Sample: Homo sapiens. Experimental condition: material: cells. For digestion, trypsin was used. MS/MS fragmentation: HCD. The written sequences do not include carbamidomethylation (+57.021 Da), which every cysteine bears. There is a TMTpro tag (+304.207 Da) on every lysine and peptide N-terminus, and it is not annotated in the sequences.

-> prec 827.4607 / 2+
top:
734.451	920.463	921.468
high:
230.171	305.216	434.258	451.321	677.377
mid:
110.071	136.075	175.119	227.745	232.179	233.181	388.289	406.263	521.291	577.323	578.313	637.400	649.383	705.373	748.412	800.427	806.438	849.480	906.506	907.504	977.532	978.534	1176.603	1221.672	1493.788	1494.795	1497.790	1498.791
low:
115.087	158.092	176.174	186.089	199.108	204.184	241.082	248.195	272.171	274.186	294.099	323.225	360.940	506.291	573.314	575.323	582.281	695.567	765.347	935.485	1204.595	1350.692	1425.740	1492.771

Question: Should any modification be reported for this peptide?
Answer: The answer is no.

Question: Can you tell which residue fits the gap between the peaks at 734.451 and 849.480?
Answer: A difference of 115.029 is observed; it matches aspartate (D), residue mass 115.027.

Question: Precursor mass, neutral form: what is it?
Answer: Mass (neutral) 1652.907 Da, computed as (m/z − 1.00728) × 2.

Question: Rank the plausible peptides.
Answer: ESGVAGDPWK
Probability: 99%

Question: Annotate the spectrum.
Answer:
y1 451.321
y2 637.400
y3 734.451
y4 849.480
y5 906.506
y6 977.532
b1 434.258
b2 521.291
b3 578.313
b4 677.377
b5 748.412
b7 920.463
a1 406.263
a4 649.383
whole tag 305.216

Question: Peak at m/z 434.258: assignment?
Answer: m/z 434.258 corresponds to b1, i.e. the first residue (E), charge 1+.